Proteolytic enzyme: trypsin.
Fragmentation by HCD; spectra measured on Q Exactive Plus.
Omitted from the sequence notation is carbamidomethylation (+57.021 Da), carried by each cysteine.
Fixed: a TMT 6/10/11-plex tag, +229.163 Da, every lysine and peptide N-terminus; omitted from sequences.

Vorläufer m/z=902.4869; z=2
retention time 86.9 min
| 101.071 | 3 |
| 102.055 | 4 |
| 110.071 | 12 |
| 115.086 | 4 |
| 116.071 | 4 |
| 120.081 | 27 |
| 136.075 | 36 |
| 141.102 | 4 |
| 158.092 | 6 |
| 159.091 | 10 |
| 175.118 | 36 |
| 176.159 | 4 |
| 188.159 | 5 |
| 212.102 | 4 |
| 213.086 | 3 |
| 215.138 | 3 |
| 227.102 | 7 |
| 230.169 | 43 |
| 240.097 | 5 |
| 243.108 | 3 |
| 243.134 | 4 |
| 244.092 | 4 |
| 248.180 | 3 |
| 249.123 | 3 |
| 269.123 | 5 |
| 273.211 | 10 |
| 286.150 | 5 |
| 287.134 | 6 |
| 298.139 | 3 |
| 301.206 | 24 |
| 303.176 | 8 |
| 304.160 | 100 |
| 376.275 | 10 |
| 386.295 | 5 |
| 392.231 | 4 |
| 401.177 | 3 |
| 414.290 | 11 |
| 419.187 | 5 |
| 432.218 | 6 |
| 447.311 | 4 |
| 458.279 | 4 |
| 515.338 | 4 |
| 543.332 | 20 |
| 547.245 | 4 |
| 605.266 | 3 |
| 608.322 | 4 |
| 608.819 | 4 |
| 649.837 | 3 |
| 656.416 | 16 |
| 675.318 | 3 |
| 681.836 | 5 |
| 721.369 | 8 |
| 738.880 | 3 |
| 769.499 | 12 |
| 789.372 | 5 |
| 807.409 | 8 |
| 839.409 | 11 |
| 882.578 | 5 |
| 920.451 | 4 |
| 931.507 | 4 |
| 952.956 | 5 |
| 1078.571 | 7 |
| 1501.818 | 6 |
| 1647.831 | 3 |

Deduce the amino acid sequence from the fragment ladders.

The precursor ion (m/z 902.4869, charge 2+) has a neutral mass of 1802.959 Da.

y-ion ladder, read starting at the C-terminus, from H2O plus a proton (19.018):
y1 175.118: +156.100 = R
y2 304.160: +129.042 = E
y3 419.187: +115.027 = maybe D
y4 605.266: +186.079 = W
From the final y ion to the whole peptide (MH+): 1198.70 = unidentified residues

Starting from a proton (1.007), the b series reads from the N-terminus:
b1 301.206: +300.199 = A with the terminal +229.16
b2 414.290: +113.084 = L/I
b3 543.332: +129.042 = E
b4 656.416: +113.084 = L/I
b5 769.499: +113.083 = L/I
b6 882.578: +113.079 = L/I

Joining the ladders at b 882.578 and y 605.266: 317.13 = a gap, perhaps M + W

From these steps alone: ALELLL[317.13 Da]W[115.027 Da]ER. L stands for leucine or isoleucine, which have the same mass.

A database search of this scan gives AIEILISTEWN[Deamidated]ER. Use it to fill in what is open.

STE accounts for the 317.13 gap (calc. 317.122).
N[Deamidated] accounts for the 115.027 gap (calc. 115.027).
Calculated mass 1802.962 Da; observed 1802.959 Da.

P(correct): 99%
Fragment annotation: 102.055 (E immonium), 158.092 (y1-NH3), 159.091 (W immonium), 175.118 (y1), 215.138 (internal IE-CO), 230.169 (tag ion), 243.134 (internal IE), 273.211 (a1), 286.150 (y2-H2O), 287.134 (y2-NH3), 301.206 (b1), 304.160 (y2), 386.295 (a2), 401.177 (y3-H2O), 414.290 (b2), 419.187 (y3), 515.338 (a3), 543.332 (b3), 605.266 (y4), 656.416 (b4), 769.499 (b5), 882.578 (b6)